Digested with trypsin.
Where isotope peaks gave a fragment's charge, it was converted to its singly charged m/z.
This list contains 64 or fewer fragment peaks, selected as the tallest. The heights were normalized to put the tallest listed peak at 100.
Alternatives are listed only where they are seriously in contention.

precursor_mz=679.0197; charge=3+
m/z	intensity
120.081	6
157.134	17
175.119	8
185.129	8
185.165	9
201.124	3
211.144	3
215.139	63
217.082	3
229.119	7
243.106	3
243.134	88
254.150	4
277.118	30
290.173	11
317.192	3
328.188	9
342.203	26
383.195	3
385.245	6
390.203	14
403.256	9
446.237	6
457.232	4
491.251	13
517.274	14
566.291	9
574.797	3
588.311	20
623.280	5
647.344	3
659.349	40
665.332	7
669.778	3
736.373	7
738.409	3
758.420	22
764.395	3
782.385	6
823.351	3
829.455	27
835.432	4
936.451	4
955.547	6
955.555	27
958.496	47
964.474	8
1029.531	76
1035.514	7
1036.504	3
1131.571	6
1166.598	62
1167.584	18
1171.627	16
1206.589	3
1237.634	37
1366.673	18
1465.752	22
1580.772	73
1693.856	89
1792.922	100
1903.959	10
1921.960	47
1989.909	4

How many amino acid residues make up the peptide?
The peptide has 20 residues.

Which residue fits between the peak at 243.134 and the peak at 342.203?
Observed difference: 99.069. Matching residue: valine (V). Residue mass: 99.068.

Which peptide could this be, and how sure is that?
#1 IEVIDVEAHAEAVAAAEAAR (near certain, 99%)

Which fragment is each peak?
175.12 is y1; 201.12 is internal EV-28; 215.14 is a2; 229.12 is internal EV; 243.13 is b2; 317.19 is y3; 328.19 is internal VID; 342.20 is b3; 446.24 is y4; 457.23 is internal EVID; 517.27 is y5; 574.80 is y12-18(2+); 588.31 is y6; 659.35 is y7; 758.42 is y8; 829.46 is y9; 958.50 is y10; 1029.53 is y11; 1166.60 is y12; 1237.63 is y13; 1366.67 is y14; 1465.75 is y15; 1580.77 is y16; 1693.86 is y17; 1792.92 is y18; 1903.96 is y19-18; 1921.96 is y19

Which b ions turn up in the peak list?
b2 and b3.

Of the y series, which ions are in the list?
y1, y3, y4, y5, y6, y7, y8, y9, y10, y11, y12, y13, y14, y15, y16, y17, y18 and y19.

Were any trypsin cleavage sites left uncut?
Zero.

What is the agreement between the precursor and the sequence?
m/z calculated: 679.0200. Resulting error: -0.4 ppm.